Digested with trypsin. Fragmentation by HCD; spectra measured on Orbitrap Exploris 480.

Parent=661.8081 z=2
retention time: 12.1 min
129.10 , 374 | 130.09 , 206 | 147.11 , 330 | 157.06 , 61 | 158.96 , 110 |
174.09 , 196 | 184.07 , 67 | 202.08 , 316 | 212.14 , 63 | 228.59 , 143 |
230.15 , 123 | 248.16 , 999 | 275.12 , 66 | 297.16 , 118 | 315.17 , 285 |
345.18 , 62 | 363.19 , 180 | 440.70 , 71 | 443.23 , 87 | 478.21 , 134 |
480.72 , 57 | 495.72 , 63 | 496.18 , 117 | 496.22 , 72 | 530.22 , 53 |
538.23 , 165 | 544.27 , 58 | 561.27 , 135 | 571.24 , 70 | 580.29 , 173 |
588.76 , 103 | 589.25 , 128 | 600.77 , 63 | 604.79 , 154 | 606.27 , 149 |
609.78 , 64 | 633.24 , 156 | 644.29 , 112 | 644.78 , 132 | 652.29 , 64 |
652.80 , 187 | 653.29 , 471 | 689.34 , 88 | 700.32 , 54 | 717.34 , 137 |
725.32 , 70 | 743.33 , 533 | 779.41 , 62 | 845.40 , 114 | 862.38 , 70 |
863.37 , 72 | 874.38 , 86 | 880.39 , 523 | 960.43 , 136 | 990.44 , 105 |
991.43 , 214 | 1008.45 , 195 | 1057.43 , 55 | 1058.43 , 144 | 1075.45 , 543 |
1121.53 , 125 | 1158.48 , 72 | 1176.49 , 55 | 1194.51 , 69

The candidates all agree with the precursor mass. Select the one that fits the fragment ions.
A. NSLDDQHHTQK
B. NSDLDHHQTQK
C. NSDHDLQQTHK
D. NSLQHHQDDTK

It is D, NSLQHHQDDTK.

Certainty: high
Fragment ions:
y1: 147.11
y2: 248.16
y3: 363.19
y4: 478.21
y5: 606.27
y6: 743.33
y7: 880.39
y7++: 440.70
y8: 1008.45
y9: 1121.53
y9++: 561.27
y10++: 604.79
b2: 202.08
b3: 315.17
b4: 443.23
b5: 580.29
b6: 717.34
b7: 845.40
b8: 960.43
b8++: 480.72
b9: 1075.45
b9++: 538.23
b10++: 588.76
y1-H2O: 129.10
y1-NH3: 130.09
y2-H2O: 230.15
y3-H2O: 345.18
y5-NH3: 589.25
y6-H2O: 725.32
y7-H2O: 862.38
y8-H2O: 990.44
y8-NH3: 991.43
y8-H2O++: 495.72
y8-NH3++: 496.22
b2-H2O: 184.07
b3-H2O: 297.16
b6-NH3: 700.32
b9-NH3: 1058.43
b10-H2O: 1158.48
a2: 174.09
a6: 689.34
precursor-H2O++: 652.80
precursor-NH3++: 653.29
internal HH: 275.12
internal HQDD: 496.18
y7-H2O isotope: 863.37